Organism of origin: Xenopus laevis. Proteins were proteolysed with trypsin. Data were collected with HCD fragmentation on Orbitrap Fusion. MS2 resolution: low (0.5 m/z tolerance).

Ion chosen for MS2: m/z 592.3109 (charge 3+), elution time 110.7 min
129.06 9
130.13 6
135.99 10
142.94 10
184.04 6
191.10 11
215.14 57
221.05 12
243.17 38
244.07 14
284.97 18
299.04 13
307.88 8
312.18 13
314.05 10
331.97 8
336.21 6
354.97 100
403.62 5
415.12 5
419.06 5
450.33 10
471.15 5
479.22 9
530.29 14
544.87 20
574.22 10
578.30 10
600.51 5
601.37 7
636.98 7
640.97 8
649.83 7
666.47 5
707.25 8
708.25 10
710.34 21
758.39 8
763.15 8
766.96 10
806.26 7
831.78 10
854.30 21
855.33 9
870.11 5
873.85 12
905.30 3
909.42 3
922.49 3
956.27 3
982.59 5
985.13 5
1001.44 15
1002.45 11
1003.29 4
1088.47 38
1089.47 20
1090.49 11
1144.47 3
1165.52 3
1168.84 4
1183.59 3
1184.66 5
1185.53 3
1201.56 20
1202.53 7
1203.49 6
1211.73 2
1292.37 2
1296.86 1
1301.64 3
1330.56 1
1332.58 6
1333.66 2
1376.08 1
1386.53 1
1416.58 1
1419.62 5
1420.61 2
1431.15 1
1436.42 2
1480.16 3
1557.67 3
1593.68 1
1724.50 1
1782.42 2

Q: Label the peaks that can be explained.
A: 129.06: y1-H2O; 215.14: a2; 243.17: b2; 450.33: y3; 544.87: y8²⁺; 574.22: b5; 578.30: y4; 601.37: y9²⁺; 707.25: y5; 710.34: y11²⁺; 766.96: y12²⁺; 831.78: y13²⁺; 854.30: y6; 855.33: y6 M+1; 1001.44: y7; 1002.45: y7 M+1; 1088.47: y8; 1089.47: y8 M+1; 1183.59: y9-H2O; 1201.56: y9; 1202.53: y9 M+1; 1332.58: y10; 1333.66: y10 M+1; 1419.62: y11; 1420.61: y11 M+1

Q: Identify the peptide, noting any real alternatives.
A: LELSMLSFFEQFRK
Confidence: 99%

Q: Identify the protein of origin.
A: Exportin-7-B (xpo7-b, Q569Z2), residues 546 to 559; it is shared, with other genes numbering 2.

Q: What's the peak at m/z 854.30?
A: Identity of m/z 854.30: y6 - the last 6 residues (FEQFRK), charge 1+.

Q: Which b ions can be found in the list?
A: b2 and b5.

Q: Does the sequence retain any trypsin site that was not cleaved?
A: Missed cleavage count: 1; located after R13.